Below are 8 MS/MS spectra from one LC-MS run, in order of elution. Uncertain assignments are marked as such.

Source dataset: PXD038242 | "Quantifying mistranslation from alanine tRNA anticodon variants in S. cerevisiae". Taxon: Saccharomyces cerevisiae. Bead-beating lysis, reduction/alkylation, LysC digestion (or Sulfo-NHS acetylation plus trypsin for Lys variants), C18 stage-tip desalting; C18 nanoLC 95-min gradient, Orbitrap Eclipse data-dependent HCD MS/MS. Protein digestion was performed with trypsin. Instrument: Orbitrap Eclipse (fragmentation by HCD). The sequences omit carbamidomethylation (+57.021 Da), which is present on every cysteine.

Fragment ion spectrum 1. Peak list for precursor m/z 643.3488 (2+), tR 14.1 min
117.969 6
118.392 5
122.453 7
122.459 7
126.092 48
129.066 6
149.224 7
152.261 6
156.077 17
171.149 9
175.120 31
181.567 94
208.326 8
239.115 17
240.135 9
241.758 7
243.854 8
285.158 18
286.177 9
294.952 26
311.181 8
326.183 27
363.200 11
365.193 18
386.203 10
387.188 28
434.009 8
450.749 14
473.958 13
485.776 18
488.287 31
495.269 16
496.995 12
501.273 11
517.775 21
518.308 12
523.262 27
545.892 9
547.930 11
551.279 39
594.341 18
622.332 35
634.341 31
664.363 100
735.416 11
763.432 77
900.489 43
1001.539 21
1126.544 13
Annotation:
175.120  y1 +R
363.200  y3 +TS
551.279  y5 +ST
664.363  y6 +I
763.432  y7 +V
900.489  y8 +H
450.749  y8++
1001.539  y9 +T
501.273  y9++
285.158  b2 +K[+42.0106]N
386.203  b3 +T
523.262  b4 +H
622.332  b5 +V
735.416  b6 +I
495.269  a4
594.341  a5
634.341  p-H2O++
239.115  int TH
126.092  imm(K(ac)-NH3)
Best candidate: K[+42.0106]NTHVISTTSR
Estimated confidence: secure, 99%
Alternatives: n/a
Cleavages seen: 7 of 10
Species: Saccharomyces cerevisiae

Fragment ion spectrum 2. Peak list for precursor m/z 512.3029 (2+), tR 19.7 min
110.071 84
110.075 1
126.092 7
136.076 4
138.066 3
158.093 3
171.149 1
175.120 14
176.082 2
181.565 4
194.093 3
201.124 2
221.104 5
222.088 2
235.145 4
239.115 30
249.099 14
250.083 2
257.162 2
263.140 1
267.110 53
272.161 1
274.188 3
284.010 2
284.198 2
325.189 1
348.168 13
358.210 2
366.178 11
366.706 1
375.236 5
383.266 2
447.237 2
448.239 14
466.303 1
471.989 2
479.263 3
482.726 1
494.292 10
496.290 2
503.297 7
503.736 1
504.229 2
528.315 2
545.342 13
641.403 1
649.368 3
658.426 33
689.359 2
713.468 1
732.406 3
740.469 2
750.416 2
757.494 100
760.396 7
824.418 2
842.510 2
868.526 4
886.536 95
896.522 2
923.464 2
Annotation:
175.120  y1 +R
274.188  y2 +V
375.236  y3 +T
545.342  y4 +K[+42.0106]
658.426  y5 +L
757.494  y6 +V
886.536  y7 +E
267.110  b2 +HE
366.178  b3 +V
479.263  b4 +L
649.368  b5 +K[+42.0106]
325.189  b5++
750.416  b6 +T
158.093  y1-NH3
257.162  y2-NH3
358.210  y3-NH3
528.315  y4-NH3
641.403  y5-NH3
740.469  y6-NH3
868.526  y7-H2O
249.099  b2-H2O
348.168  b3-H2O
732.406  b6-H2O
366.706  b6-H2O++
239.115  a2
503.297  p-H2O++
201.124  int TV
272.161  int K[+42.0106]T
284.198  int LK[+42.0106]
383.266  int VLK[+42.0106]
110.071  imm(H)
126.092  imm(K(ac)-NH3)
Best candidate: HEVLK[+42.0106]TVR
Estimated confidence: secure, 99%
Alternatives: n/a
Cleavages seen: 7 of 7
Species: Saccharomyces cerevisiae

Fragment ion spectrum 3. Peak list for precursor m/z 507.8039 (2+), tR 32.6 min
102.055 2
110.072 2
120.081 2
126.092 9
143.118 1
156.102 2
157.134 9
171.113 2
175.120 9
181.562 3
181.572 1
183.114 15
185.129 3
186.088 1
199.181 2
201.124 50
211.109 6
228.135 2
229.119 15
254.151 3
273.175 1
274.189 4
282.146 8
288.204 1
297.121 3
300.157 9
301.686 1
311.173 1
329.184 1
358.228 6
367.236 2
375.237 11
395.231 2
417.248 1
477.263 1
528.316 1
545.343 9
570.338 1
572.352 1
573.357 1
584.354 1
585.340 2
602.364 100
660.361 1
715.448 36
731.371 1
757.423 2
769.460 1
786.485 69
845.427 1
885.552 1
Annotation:
175.120  y1 +R
274.189  y2 +V
375.237  y3 +T
545.343  y4 +K[+42.0106]
273.175  y4++
602.364  y5 +G
301.686  y5++
715.448  y6 +L
358.228  y6++
786.485  y7 +A
885.552  y8 +V
229.119  b2 +EV
300.157  b3 +A
528.316  y4-NH3
584.354  y5-H2O
585.340  y5-NH3
769.460  y7-NH3
211.109  b2-H2O
282.146  b3-H2O
395.231  b4-H2O
102.055  a1
201.124  a2
157.134  int AL-CO
171.113  int VA
185.129  int AL
228.135  int GK[+42.0106]
311.173  int GK[+42.0106]T-H2O
329.184  int GK[+42.0106]T
126.092  imm(K(ac)-NH3)
143.118  imm(K(ac))
Best candidate: EVALGK[+42.0106]TVR
Estimated confidence: secure, 99%
Alternatives: n/a
Cleavages seen: 8 of 8
Species: Saccharomyces cerevisiae

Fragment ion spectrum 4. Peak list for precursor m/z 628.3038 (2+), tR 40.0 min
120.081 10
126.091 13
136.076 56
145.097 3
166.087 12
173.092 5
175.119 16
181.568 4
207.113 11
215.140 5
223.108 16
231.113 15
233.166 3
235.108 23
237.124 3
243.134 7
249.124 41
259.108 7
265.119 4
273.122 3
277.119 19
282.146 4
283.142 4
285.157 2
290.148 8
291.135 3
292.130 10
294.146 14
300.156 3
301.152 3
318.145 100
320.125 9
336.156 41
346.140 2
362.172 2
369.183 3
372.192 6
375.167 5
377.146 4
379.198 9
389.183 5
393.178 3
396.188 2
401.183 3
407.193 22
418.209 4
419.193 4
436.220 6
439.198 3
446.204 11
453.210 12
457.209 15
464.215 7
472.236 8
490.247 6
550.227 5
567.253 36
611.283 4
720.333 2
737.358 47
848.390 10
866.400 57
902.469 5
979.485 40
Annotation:
175.119  y1 +R
290.148  y2 +D
453.210  y3 +Y
567.253  y4 +N
737.358  y5 +K[+42.0106]
369.183  y5++
866.400  y6 +E
979.485  y7 +L
490.247  y7++
277.119  b2 +EF
273.122  y2-NH3
550.227  y4-NH3
720.333  y5-NH3
848.390  y6-H2O
259.108  b2-H2O
372.192  b3-H2O
249.124  a2
215.140  int LE-CO
243.134  int LE
282.146  int EK[+42.0106]-H2O
285.157  int K[+42.0106]N
300.156  int EK[+42.0106]
120.081  imm(F)
126.091  imm(K(ac)-NH3)
136.076  imm(Y)
Best candidate: EFLEK[+42.0106]NYDR
Estimated confidence: secure, 99%
Alternatives: n/a
Cleavages seen: 7 of 8
Species: Saccharomyces cerevisiae

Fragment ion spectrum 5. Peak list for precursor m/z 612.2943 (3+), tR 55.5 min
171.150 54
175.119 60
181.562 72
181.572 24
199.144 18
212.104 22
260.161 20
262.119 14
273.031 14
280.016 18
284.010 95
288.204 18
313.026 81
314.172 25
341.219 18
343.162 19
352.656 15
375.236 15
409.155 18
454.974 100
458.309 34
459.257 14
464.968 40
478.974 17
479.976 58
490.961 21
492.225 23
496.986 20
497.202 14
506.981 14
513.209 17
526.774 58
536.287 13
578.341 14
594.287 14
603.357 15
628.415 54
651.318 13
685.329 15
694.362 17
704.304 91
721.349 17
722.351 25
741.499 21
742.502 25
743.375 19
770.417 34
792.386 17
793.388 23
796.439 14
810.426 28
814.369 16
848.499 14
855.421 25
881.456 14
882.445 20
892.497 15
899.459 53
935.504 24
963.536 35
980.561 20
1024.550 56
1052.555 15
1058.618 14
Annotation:
175.119  y1 +R
492.225  y4 +GEM
704.304  y6 +PD
352.656  y6++
855.421  b7
Best candidate: QK[+42.0106]ENAIEYLPDGEMR
Estimated confidence: favoured, 80%
Alternatives: [+42.0106]-QKENAIEYLPDGEMR (outside chance, 10%)
Species: Saccharomyces cerevisiae

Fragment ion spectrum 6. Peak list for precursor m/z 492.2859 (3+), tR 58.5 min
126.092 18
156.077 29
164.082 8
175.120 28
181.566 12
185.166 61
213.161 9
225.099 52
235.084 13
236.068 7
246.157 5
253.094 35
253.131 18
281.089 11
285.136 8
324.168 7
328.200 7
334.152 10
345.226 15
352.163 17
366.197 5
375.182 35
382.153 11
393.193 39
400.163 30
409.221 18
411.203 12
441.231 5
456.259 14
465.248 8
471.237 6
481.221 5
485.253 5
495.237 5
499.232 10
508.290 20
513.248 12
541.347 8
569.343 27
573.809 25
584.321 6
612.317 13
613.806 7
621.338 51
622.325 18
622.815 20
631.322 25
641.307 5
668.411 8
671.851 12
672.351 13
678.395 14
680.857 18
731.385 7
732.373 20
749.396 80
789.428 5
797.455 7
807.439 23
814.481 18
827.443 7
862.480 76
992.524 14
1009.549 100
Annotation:
175.120  y1 +R
246.157  y2 +A
409.221  y3 +Y
508.290  y4 +V
678.395  y5 +K[+42.0106]
807.439  y6 +E
456.259  b4
569.343  b5 +L
668.411  b6 +V
797.455  b7 +E
789.428  y6-H2O
541.347  a5
126.092  imm(K(ac)-NH3)
Best candidate: RLDALVEK[+42.0106]VYAR
Estimated confidence: probable, 90%
Alternatives: n/a
Cleavages seen: 8 of 11
Species: Saccharomyces cerevisiae

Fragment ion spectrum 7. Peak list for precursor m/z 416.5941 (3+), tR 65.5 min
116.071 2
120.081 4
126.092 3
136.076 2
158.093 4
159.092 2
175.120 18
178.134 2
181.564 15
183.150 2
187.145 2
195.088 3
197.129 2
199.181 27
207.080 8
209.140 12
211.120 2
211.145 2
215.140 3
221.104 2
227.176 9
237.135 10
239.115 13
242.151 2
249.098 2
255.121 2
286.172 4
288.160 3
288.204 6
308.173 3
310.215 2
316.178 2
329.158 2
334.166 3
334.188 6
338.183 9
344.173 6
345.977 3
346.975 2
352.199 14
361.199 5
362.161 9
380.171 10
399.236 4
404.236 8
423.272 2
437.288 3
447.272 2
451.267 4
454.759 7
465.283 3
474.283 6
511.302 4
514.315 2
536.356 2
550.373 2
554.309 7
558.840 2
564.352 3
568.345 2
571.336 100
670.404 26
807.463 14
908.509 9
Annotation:
175.120  y1 +R
361.199  y2 +W
474.283  y3 +L
571.336  y4 +P
286.172  y4++
670.404  y5 +V
807.463  y6 +H
404.236  y6++
908.509  y7 +T
454.759  y7++
511.302  y8++ +L
227.176  b2 +IL
158.093  y1-NH3
344.173  y2-NH3
554.309  y4-NH3
558.840  y9-H2O++
199.181  a2
183.150  int PL-CO
187.145  int LT-CO
197.129  int VP
209.140  int HV-CO
211.120  int TH-CO
211.145  int PL
215.140  int LT
221.104  int TH-H2O
237.135  int HV
239.115  int TH
310.215  int VPL
334.188  int HVP
338.183  int THV
352.199  int LTH
447.272  int HVPL
451.267  int LTHV
465.283  int LLTH
159.092  imm(W)
Best candidate: ILLTHVPLWR
Estimated confidence: secure, 99%
Alternatives: n/a
Cleavages seen: 8 of 9
Species: Saccharomyces cerevisiae

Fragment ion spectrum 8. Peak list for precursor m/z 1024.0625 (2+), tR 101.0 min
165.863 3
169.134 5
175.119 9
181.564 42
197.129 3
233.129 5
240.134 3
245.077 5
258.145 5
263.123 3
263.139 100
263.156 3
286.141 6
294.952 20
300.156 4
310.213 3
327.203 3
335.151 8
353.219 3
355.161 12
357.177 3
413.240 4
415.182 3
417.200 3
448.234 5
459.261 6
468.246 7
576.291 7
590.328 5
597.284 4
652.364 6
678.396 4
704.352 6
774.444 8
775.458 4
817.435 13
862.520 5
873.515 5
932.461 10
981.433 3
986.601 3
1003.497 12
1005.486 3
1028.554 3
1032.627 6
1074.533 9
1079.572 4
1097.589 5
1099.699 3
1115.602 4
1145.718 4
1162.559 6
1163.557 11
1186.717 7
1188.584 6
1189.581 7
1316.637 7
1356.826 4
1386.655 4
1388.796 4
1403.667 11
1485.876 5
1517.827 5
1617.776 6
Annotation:
175.119  y1 +R
678.396  y6
862.520  y8 +AL
1032.627  y9 +K[+42.0106]
1145.718  y10 +L
1388.796  y12 +NE
1517.827  y13 +E
417.200  b4
197.129  b2-H2O
Best candidate: TLSDIENELK[+42.0106]ALGYVAIR
Estimated confidence: probable, 90%
Alternatives: n/a
Cleavages seen: 8 of 17
Species: Saccharomyces cerevisiae